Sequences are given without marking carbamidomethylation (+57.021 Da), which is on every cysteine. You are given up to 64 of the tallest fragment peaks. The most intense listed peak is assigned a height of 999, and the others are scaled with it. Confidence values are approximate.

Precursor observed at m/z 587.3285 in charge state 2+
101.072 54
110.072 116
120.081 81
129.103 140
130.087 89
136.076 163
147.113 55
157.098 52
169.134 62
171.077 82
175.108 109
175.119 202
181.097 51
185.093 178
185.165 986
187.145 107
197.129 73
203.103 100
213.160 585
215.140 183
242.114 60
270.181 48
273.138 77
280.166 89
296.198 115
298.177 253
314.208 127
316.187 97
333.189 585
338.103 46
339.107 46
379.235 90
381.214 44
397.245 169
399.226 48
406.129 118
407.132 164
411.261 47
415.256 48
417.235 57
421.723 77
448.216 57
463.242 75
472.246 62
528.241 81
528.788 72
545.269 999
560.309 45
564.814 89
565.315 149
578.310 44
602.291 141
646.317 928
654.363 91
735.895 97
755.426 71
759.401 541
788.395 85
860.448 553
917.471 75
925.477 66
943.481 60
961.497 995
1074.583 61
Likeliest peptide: VLTTLTPDTGR
Assignment confidence: very high
Chemical formula: C50H88N14O18
Error: +2.0 ppm
Backbone bonds with an ion: 9 of 10
Measured neutral mass: 1172.642 Da
Residues the ladder does not order: T9-G10
Explained peaks: y1 175.119; y3 333.189; y4 448.216; y5 545.269; y5(2+) 273.138; y6 646.317; y7 759.401; y8 860.448; y9 961.497; y10 1074.583; b2 213.160; b3 314.208; b4 415.256; y5-17 528.241; y8-18(2+) 421.723; y9-18 943.481; y9-18(2+) 472.246; y10-18(2+) 528.788; b3-18 296.198; b4-18 397.245; a2 185.165; int TT-28 175.108; int TT-18 185.093; int LT-28 187.145; int LT-18 197.129; int TT 203.103; int LT 215.140; int LTT-18 298.177; int LTT 316.187; int TTLT 417.235

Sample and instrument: Source organism: Homo sapiens. Sample conditions: material: bladder tissue; method: LC-MS/MS, Q Exactive HF. Fragmentation type: HCD.